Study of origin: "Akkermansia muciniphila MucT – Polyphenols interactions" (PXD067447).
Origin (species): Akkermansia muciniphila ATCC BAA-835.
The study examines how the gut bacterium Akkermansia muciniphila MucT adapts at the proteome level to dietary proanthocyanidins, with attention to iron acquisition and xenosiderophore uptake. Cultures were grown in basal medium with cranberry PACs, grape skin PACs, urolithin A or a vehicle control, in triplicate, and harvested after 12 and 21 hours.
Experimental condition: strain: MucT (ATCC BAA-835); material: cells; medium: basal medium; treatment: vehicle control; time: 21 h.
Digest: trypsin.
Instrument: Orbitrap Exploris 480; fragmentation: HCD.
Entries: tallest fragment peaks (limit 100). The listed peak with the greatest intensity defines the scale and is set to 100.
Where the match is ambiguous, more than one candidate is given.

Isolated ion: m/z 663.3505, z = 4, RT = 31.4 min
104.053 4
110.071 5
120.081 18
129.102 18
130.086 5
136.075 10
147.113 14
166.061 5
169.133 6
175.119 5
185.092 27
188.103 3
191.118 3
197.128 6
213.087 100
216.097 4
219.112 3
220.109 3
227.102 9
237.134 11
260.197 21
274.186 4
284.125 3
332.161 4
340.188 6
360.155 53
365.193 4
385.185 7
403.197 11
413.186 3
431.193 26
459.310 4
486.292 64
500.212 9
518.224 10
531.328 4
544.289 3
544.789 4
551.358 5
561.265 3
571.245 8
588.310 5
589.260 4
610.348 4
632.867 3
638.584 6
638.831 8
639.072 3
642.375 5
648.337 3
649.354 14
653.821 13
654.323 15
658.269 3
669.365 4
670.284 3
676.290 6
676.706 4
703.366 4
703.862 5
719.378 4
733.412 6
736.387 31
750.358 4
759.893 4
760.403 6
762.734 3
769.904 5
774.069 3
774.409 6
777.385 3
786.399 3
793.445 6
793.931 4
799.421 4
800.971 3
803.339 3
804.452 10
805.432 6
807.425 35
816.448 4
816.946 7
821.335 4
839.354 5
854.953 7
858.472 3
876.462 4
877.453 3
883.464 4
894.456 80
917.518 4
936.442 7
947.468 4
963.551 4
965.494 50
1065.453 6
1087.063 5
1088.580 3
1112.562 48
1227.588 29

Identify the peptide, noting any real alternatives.
VHQLTDTFGLTKDNYLAAMKEVR
How sure: near certain

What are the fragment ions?
1112.562 b10; 120.081 F immonium; 237.134 b2; 136.075 Y immonium; 804.452 y7; 638.831 y22++++ M+1; 854.953 y15++; 805.432 y21+++; 638.584 y22++++; 733.412 y6; 110.071 H immonium; 175.119 y1; 1087.063 y19++; 769.904 y13++; 274.186 y2; 719.378 y12++; 365.193 b3; 531.328 y4; 917.518 y8; 104.053 M immonium; 762.734 y20+++; 777.385 b7-H2O